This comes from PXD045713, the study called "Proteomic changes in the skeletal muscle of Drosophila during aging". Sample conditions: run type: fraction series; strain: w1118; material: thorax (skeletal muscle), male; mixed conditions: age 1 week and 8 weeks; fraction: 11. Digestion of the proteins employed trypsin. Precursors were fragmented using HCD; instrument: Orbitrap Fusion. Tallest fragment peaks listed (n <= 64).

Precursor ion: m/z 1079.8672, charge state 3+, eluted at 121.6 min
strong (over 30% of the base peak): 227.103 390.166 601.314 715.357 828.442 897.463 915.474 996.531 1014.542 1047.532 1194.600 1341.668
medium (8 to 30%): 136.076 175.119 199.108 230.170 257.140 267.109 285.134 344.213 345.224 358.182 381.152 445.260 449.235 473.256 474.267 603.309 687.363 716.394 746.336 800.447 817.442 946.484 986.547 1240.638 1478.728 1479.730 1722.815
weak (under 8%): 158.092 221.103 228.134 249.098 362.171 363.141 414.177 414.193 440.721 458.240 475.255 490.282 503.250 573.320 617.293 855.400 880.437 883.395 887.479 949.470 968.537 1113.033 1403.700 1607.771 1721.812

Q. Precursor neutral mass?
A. 3236.580 Da [(m/z − 1.00728) × 3].

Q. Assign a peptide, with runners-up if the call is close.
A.
#1 [TMT6plex]-NEQNISVPEYLNEHFFTETLEEGLR: 99%

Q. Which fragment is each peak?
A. {"immonium Y": 136.08, "y1-NH3": 158.09, "y1": 175.12, "PE-CO internal": 199.11, "PE internal": 227.10, "NI internal": 228.13, "whole tag": 230.17, "EH-H2O internal": 249.10, "HF-CO internal": 257.14, "EH internal": 267.11, "HF internal": 285.13, "b1": 344.21, "y3": 345.22, "NEH-H2O internal": 363.14, "NEH internal": 381.15, "PEY internal": 390.17, "EHF internal": 414.18, "a2": 445.26, "b2": 473.26, "y4": 474.27, "PEYL internal": 503.25, "a3": 573.32, "b3": 601.31, "y5": 603.31, "PEYLN internal": 617.29, "a4": 687.36, "b4": 715.36, "y6": 716.39, "PEYLNE internal": 746.34, "a5": 800.45, "y7": 817.44, "b5": 828.44, "a6": 887.48, "b6-H2O": 897.46, "b6": 915.47, "y8": 946.48, "a7": 986.55, "b7-H2O": 996.53, "b7": 1014.54, "y9": 1047.53, "y10": 1194.60, "b9": 1240.64, "y11": 1341.67, "b10": 1403.70, "y12": 1478.73, "y12 isotope": 1479.73, "y13": 1607.77, "y14": 1721.81, "y14 isotope": 1722.82}

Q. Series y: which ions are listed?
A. y1, y3, y4, y5, y6, y7, y8, y9, y10, y11, y12, y13 and y14.

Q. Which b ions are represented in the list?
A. b1, b2, b3, b4, b5, b6, b7, b9 and b10.